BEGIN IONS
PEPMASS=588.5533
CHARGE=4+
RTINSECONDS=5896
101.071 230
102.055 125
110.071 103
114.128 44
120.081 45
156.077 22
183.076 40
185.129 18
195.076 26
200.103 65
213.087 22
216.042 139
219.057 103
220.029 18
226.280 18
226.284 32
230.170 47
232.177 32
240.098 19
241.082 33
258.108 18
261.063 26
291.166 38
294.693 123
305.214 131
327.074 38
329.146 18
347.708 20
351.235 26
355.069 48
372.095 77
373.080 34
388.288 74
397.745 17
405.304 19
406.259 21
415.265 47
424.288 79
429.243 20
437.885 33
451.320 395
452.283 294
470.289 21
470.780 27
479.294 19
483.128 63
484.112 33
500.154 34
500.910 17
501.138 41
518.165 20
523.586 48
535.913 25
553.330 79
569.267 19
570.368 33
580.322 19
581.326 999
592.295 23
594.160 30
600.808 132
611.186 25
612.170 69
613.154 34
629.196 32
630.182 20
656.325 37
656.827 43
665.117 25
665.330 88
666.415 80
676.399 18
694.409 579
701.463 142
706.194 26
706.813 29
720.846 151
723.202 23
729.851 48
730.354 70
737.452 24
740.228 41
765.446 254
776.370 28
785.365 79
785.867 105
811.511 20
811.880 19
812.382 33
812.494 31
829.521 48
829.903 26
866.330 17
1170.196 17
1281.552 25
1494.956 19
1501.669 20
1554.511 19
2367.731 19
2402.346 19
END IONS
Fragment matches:
101.071  Q immonium
102.055  E immonium
110.071  H immonium
120.081  F immonium
185.129  internal-LA
200.103  internal-AQ
216.042  Y(ph) immonium
240.098  internal-QE-H2O
258.108  internal-QE
294.693  y2++
305.214  cleaved tag
329.146  internal-AQE
351.235  y3++
355.069  internal-EY(ph)-H2O
372.095  internal-Y(ph)Q
373.080  internal-EY(ph)
415.265  y4++
424.288  a1+
451.320  y1+
452.283  b1+
470.780  y5-NH3++
479.294  y5++
483.128  internal-EY(ph)Q-H2O
500.154  internal-Y(ph)QQ
501.138  internal-EY(ph)Q
553.330  a2+
570.368  y2-H2O+
581.326  b2+
592.295  y6-NH3++
600.808  y6++
629.196  internal-EY(ph)QQ
630.182  internal-QEEY(ph)
656.325  y7-H2O++
656.827  y7-H2O++ M+1
665.330  y7++
666.415  a3+
676.399  b3-H2O+
694.409  b3+
701.463  y3+
720.846  y8-H2O++
729.851  y8++
730.354  y8++ M+1
737.452  a4+
765.446  b4+
785.365  y9-NH3++
785.867  y9-NH3++ M+1
811.511  y4-H2O+
812.494  y4-NH3+
829.521  y4+
Shortlist:
* (tmtpro)-FELAQEEY(ph)QQLHK(tmtpro) (99%)
Modifications: a TMTpro tag on the N-terminus, phosphorylation on Y8 and a TMTpro tag on K13 | Chemical formula: C91[13C]14H162N21[15N]4O33P | Calculated monoisotopic mass: 2350.1856 Da | Matched intensity: 78% | Bonds covered: 12 of 12 | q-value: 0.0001 | Species: Homo sapiens | Neutral mass: 2350.184 Da

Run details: This sample is of Homo sapiens origin. The sample: material: cultured cancer cells; medium: RPMI-1640 with 10% FBS; extract: phosphotyrosine peptide immunoprecipitation then Fe-NTA enrichment. Cleaved with trypsin. Spectra from Orbitrap Exploris 480, fragmentation method HCD.